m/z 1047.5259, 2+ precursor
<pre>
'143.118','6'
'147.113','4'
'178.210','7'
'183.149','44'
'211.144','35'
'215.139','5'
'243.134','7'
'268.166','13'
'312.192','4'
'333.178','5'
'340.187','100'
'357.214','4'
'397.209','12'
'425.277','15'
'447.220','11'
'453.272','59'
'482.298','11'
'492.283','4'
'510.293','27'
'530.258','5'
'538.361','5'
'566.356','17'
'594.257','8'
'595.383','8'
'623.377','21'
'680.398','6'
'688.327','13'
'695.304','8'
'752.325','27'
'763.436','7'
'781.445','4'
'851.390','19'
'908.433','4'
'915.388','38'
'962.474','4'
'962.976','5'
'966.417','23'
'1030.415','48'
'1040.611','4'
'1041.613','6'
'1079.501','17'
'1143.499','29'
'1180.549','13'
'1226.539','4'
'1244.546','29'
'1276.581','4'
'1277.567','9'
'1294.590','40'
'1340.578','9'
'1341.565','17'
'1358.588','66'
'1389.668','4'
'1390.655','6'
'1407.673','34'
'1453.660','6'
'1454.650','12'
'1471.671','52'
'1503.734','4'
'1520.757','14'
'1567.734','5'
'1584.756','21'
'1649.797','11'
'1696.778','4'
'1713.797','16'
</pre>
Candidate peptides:
1. GIPIEIINTIDYGTM(ox)NGEK 99%
Chemical formula: C91H148N22O32S; Error: +1.0 ppm; Share of listed intensity explained: 91%; Observed mass: 2093.037 Da; Residues the ladder does not order: G1-I2, G17-E18
Fragment matches:
143.118  a2
147.113  y1
183.149  internal-IP-28
211.144  internal-IP
215.139  internal-TI
243.134  internal-IE
268.166  b3
333.178  y3
340.187  internal-PIE
447.220  y4
453.272  internal-IPIE
482.298  a5
492.283  b5-18
510.293  b5
530.258  y5-64
566.356  internal-PIEII
594.257  y5
595.383  a6
623.377  b6
680.398  internal-PIEIIN
688.327  y7-64
695.304  y6
752.325  y7
851.390  y8-64
915.388  y8
962.474  y17^2+
962.976  y17^2+ 13C
966.417  y9-64
1030.415  y9
1079.501  y10-64
1143.499  y10
1180.549  y11-64
1226.539  y11-18
1244.546  y11
1294.590  y12-64
1340.578  y12-18
1341.565  y12-17
1358.588  y12
1407.673  y13-64
1453.660  y13-18
1454.650  y13-17
1471.671  y13
1520.757  y14-64
1567.734  y14-17
1584.756  y14
1649.797  y15-64
1696.778  y15-17
1713.797  y15

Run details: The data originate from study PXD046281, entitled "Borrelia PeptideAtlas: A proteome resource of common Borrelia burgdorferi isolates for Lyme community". Taxonomy: Borreliella burgdorferi. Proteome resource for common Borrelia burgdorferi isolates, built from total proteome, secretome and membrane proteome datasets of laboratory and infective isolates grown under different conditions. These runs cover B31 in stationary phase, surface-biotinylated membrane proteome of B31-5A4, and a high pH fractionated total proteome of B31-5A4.